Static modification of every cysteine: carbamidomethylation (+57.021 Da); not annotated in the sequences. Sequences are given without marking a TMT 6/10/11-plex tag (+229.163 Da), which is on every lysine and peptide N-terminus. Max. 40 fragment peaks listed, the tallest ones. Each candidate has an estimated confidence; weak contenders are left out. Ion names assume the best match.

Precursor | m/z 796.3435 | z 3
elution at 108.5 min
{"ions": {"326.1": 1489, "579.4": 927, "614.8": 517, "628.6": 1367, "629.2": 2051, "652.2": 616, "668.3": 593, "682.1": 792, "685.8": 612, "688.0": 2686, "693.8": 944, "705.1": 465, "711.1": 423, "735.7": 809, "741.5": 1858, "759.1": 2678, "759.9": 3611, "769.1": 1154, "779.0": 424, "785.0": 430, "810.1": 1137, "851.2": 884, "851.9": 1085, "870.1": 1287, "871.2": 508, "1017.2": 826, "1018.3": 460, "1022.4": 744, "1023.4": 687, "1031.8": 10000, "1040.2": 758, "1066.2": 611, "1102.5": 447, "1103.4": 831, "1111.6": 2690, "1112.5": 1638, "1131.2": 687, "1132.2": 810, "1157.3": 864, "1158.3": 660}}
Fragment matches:
y2	326.1
y6	769.1
y7	870.1
y8	1017.2
y9	1131.2
b4	652.2
b8	1157.3
b9²⁺	629.2
b10²⁺	685.8
b11²⁺	759.1
b12²⁺	810.1
b16²⁺	1031.8
b17²⁺	1111.6
b13-H2O²⁺	851.2
b16-H2O²⁺	1022.4
b17-H2O²⁺	1102.5
y7 isotope	871.2
y8 isotope	1018.3
b8 isotope	1158.3
Peptide call: GFAFDCDDVNFTTDNLCF
Confidence: fairly confident, 90%
Competing matches: -
Error: +0.1 ppm
Explained intensity: 57%
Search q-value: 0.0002
Protein's organism: Mus musculus
Residues the ladder does not order: G1-F4, D5-D8, T13-L16

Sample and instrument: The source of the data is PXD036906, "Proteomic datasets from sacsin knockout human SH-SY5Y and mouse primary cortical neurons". Species sampled: Mus musculus. Digestion protease: trypsin. The method of fragmentation was CID. Fragment m/z values are accurate only to about 0.5.